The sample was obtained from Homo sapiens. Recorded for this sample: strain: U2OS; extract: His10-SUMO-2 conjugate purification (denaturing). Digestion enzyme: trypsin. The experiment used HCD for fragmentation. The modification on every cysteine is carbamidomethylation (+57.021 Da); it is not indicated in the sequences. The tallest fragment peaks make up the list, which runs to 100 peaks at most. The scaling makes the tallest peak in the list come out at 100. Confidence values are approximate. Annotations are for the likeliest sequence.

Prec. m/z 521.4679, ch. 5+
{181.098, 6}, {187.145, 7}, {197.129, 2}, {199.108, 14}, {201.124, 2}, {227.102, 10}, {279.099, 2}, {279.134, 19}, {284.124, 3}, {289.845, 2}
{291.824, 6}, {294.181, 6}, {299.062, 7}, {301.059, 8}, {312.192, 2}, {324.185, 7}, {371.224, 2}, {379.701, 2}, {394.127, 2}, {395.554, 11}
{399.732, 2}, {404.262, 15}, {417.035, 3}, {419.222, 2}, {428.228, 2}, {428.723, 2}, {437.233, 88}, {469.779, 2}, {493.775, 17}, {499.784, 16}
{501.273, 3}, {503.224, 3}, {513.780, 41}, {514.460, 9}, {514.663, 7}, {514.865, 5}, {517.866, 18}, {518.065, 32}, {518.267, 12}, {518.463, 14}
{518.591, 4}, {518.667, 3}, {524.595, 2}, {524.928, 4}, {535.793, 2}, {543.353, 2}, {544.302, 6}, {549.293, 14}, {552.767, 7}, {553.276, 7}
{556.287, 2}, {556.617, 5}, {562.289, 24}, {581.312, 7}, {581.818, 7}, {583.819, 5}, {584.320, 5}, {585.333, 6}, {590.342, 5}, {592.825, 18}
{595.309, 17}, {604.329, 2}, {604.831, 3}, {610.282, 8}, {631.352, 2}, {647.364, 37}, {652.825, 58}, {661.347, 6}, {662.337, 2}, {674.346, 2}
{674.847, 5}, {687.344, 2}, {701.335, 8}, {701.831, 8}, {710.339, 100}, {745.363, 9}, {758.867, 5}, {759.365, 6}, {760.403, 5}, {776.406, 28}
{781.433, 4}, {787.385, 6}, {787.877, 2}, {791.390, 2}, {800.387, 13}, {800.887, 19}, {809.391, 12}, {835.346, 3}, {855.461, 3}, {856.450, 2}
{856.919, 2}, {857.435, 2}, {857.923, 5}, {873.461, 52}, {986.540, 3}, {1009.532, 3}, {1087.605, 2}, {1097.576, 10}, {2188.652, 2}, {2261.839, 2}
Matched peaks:
404.262,y3 +TRK
590.342,y4 +W
647.364,y5 +G
324.185,y5++
776.406,y6 +E
873.461,y7 +P
437.233,y7++
291.824,y7+++
986.540,y8 +L
493.775,y8++
544.302,y9++ +T
592.825,y10++ +P
395.554,y10+++
201.124,b2 +SI
585.333,b5 +IRD
371.224,b6++ +R
399.732,b7++ +G
513.780,b9++ +PM
595.309,b10++ +Y
652.825,b11++ +D
710.339,b12++ +D
758.867,b13++ +P
809.391,b14++ +T
379.701,y6-H2O++
428.228,y7-H2O++
428.723,y7-NH3++
583.819,y10-H2O++
781.433,b7-NH3
1009.532,b9-NH3
701.335,b12-H2O++
701.831,b12-NH3++
800.387,b14-H2O++
856.919,b15-H2O++
517.866,parent-H2O^5
518.065,parent-NH3^5
181.098,int(PT-H2O)
199.108,int(PT)
227.102,int(PE)
279.099,int(YD)
284.124,int(PEG)
294.181,int(PTL-H2O)
312.192,int(PTL)
394.127,int(YDD)
518.267,parent-NH3^5 iso1
518.463,parent-NH3^5 iso2
518.667,parent-NH3^5 iso3
584.320,y10-H2O++ iso1
759.365,b13++ iso1
800.887,b14-H2O++ iso1
Peptide: SIIRDRGPMYDDPTLPEGWTRK - very high
Modified residues: none | Matched intensity: 73% | Protein: Methyl-CpG-binding protein 2 (MECP2, P51608) | Location: 86-107 | Protein's organism: Homo sapiens | Neutral mass: 2602.303 Da